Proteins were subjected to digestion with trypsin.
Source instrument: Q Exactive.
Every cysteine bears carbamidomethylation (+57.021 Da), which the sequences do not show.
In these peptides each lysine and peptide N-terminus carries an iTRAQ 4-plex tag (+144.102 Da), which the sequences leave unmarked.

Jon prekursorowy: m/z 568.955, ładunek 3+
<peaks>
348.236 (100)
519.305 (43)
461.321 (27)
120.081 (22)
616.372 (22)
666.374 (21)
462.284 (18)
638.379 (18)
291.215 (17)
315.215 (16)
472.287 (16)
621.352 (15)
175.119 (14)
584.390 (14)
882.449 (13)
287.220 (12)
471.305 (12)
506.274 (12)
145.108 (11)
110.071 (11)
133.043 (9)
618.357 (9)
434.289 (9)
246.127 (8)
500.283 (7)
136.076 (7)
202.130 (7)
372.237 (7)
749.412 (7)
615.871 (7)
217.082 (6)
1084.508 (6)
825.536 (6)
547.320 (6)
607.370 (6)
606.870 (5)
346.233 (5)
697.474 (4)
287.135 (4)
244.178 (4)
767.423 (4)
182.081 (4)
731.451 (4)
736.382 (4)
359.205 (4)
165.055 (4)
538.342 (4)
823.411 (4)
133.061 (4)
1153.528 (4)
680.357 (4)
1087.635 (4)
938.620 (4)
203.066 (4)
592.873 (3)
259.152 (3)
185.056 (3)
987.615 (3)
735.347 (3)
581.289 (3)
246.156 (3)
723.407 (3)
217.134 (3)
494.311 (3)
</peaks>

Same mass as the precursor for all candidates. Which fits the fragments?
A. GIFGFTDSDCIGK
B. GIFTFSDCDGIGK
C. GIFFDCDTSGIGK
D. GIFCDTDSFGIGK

It is A, GIFGFTDSDCIGK.

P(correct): 99%
What each peak is:
* 348.236 = y2+
* 519.305 = b4+
* 461.321 = y3+
* 120.081 = imm(F)
* 666.374 = b5+
* 462.284 = b3+
* 638.379 = a5+
* 291.215 = y1+
* 315.215 = b2+
* 621.352 = y4+
* 882.449 = b7+
* 287.220 = a2+
* 145.108 = tag ion
* 133.043 = imm(C(cam))
* 434.289 = a3+
* 202.130 = b1+
* 749.412 = b6-H2O+
* 217.082 = internal TD
* 1084.508 = b9+
* 767.423 = b6+
* 736.382 = y5+
* 823.411 = y6+
* 203.066 = internal DS
* 185.056 = internal DS-H2O